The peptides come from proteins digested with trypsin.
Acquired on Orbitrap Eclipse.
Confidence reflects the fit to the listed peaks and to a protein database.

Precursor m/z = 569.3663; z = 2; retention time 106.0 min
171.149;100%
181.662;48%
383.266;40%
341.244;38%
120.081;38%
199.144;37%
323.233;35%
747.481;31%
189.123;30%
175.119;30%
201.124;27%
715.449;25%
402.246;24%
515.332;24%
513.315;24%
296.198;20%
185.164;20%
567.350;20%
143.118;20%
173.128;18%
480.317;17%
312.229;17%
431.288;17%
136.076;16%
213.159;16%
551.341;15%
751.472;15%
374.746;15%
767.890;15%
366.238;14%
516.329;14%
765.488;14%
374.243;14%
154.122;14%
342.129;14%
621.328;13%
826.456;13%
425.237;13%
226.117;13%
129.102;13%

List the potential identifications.
#1 VVIAPVVSLAVA - 0.99

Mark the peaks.
171.149 a2, 189.123 y2, 199.144 b2, 296.198 internal PVV, 312.229 b3, 383.266 b4, 480.317 b5, 567.350 internal PVVSLA, 747.481 b8-H2O, 765.488 b8